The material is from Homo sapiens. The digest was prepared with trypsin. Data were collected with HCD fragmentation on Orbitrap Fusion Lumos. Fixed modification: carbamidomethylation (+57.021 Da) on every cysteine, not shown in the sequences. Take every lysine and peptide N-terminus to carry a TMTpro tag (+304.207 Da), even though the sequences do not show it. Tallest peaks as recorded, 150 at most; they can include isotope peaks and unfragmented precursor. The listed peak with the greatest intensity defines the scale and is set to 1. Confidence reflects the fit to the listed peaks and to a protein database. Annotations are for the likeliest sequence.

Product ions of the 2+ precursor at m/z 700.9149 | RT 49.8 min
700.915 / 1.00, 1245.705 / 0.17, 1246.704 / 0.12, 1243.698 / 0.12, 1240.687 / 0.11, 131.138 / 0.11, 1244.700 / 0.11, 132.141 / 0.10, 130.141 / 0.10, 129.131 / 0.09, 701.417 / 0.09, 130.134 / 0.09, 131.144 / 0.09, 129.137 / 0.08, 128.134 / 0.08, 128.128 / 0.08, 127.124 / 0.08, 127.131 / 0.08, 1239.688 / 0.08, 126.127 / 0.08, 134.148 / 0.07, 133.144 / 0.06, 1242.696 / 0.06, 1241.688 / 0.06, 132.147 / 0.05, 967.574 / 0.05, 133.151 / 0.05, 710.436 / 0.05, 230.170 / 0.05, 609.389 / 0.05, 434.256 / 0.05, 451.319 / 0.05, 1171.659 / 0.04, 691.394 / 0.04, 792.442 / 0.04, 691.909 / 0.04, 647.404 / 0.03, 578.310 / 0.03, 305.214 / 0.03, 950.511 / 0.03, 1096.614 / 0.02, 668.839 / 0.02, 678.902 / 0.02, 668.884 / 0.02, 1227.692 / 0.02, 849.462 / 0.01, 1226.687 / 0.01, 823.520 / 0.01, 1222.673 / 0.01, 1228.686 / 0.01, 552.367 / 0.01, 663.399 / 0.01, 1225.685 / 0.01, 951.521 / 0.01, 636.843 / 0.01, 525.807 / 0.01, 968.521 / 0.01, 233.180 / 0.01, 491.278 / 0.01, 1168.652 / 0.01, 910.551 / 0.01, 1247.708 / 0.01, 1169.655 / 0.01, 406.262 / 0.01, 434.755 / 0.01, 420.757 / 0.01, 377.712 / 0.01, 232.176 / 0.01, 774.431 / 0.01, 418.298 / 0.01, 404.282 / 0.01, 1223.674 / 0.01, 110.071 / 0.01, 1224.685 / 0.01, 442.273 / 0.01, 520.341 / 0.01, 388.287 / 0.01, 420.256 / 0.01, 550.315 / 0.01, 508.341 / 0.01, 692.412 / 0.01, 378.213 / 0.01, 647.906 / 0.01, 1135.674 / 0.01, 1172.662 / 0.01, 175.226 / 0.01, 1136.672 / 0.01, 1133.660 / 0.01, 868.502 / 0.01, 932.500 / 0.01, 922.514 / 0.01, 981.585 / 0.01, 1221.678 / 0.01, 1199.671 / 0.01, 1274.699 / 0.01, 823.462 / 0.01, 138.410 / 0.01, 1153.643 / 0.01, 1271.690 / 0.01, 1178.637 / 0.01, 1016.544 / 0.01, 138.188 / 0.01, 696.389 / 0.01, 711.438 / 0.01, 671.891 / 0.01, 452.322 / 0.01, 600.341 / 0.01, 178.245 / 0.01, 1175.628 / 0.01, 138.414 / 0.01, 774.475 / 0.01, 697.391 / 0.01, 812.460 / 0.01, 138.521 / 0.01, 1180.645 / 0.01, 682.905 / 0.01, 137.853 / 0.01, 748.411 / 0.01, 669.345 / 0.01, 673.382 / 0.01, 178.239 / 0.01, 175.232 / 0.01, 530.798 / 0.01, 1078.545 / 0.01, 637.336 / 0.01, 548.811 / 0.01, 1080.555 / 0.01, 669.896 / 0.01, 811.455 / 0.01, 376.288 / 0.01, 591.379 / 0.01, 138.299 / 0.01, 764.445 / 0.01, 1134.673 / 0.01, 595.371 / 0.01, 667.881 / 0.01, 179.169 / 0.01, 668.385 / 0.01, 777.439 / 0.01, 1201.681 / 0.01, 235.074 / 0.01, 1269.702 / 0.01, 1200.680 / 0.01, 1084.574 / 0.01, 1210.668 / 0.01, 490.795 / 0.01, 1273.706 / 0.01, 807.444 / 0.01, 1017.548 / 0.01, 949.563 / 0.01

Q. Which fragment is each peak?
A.
  126.127 tag reporter
  127.124 tag reporter
  127.131 tag reporter
  128.128 tag reporter
  128.134 tag reporter
  129.131 tag reporter
  129.137 tag reporter
  130.134 tag reporter
  130.141 tag reporter
  131.138 tag reporter
  131.144 tag reporter
  132.141 tag reporter
  132.147 tag reporter
  133.144 tag reporter
  133.151 tag reporter
  134.148 tag reporter
  305.214 whole tag
  406.262 a1
  434.256 b1
  451.319 y1
  452.322 y1+i
  491.278 b2
  550.315 a3
  552.367 y2
  578.310 b3
  591.379 y3-H2O
  609.389 y3
  663.399 a4
  673.382 b4-H2O
  691.394 b4
  691.909 parent-H2O^2
  692.412 parent-H2O^2+i
  700.915 parent^2
  701.417 parent^2+i
  710.436 y4
  711.438 y4+i
  764.445 a5
  774.431 b5-H2O
  792.442 b5
  823.520 y5
  849.462 b6
  910.551 y6
  922.514 a7
  932.500 b7-H2O
  949.563 y7-H2O
  950.511 b7
  951.521 b7+i
  967.574 y7

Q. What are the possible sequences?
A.
- EGSLTGTK (0.99)

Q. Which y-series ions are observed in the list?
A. y1, y2, y3, y4, y5, y6 and y7.